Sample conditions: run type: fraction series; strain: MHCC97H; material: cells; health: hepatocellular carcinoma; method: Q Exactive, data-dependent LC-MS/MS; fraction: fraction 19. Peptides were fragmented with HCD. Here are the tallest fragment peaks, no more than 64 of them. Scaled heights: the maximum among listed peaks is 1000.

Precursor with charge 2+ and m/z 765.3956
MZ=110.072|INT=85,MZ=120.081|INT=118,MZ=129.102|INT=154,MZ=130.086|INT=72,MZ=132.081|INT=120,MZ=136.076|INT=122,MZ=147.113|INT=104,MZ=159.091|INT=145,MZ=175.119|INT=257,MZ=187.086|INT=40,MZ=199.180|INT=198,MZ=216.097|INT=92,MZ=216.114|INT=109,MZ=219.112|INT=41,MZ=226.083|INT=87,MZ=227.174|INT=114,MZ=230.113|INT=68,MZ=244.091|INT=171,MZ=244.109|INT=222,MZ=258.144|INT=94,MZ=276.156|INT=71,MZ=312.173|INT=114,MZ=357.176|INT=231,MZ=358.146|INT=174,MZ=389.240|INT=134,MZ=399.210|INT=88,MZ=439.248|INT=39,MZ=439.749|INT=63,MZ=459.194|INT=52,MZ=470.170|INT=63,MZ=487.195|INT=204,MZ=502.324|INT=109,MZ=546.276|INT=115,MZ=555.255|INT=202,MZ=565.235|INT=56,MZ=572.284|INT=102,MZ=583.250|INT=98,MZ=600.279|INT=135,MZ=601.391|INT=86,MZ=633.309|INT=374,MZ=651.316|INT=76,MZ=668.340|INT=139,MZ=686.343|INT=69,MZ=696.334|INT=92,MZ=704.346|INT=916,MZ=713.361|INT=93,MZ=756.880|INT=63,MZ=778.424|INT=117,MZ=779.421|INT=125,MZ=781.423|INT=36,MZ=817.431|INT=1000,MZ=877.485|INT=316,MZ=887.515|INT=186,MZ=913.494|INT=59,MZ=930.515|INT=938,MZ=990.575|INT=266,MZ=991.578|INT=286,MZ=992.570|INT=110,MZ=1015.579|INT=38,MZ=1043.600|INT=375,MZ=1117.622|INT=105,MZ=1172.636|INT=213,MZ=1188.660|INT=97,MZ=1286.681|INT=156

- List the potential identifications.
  {"GWNELLIASFSHR": "99%"}

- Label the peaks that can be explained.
  y7 817.431
y8 930.515
y6 704.346
y9 1043.600
y5 633.309
y1 175.119
int NEL 357.176
b2 244.109
y10 1172.636
b4 487.195
b3 358.146
int NE 244.091
y11 1286.681
Imm-W 159.091
b5 600.279
Imm-F 120.081
y4 546.276
y2 312.173
a2 216.114
a5 572.284
b5-17 583.250
b6 713.361
b6-17 696.334
int NE-28 216.097
y3 399.210
int NE-18 226.083
Imm-H 110.072
y6-18 686.343
parent-17^2+ 756.880
b4-17 470.170
y8-17 913.494
Probably mixed in: IISQHQAVIIATQSAQVLLEK, 3+, precursor 764.11. Ions: y1 147.113, b2 227.174, y2 276.156, y3 389.240, y4 502.324, y5 601.391, b7 778.424, b8 877.485, y8 887.515, b9 990.575, y9 1015.579